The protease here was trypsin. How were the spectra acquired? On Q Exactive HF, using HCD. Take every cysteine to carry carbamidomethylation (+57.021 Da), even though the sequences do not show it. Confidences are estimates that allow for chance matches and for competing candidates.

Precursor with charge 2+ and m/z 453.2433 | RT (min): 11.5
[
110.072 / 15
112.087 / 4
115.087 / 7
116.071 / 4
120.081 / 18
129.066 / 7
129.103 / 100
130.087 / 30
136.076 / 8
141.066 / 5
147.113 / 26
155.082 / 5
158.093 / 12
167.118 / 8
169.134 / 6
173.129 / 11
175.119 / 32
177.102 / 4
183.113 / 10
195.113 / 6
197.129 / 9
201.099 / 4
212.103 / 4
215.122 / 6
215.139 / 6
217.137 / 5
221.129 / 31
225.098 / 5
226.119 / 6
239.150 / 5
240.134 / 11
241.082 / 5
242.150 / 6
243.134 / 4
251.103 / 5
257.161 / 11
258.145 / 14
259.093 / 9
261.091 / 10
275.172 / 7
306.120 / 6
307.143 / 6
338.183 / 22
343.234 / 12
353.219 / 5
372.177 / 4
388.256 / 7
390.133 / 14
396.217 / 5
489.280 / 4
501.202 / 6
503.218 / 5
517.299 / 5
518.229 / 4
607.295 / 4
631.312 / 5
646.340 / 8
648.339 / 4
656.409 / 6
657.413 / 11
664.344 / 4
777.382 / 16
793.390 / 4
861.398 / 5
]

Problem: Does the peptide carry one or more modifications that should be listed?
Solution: No reportable modification.

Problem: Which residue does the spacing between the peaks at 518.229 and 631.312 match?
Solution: Taking the difference yields 113.083, in agreement with leucine or isoleucine (L/I), residue mass 113.084.

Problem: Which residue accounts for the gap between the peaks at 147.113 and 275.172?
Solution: The difference is 128.059, which corresponds to glutamine (Q), residue mass 128.059.

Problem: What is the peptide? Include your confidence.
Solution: KMEELQK
Estimated confidence: secure

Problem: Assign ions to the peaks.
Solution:
m/z 129.103: y1-H2O
m/z 130.087: y1-NH3
m/z 147.113: y1
m/z 777.382: y6
m/z 258.145: y2-NH3
m/z 390.133: internal-MEE
m/z 257.161: y2-H2O
m/z 646.340: y5
m/z 275.172: y2
m/z 388.256: y3
m/z 501.202: b4-NH3
m/z 517.299: y4
m/z 251.103: b4-NH3 2+
m/z 503.218: internal-MEEL
m/z 631.312: b5
m/z 372.177: internal-EEL
m/z 518.229: b4

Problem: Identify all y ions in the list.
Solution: y1, y2, y3, y4, y5 and y6.

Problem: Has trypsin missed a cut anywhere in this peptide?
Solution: The peptide has 1, after K1.

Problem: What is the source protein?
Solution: Cingulin (Cgn, P59242), residues 355 to 361.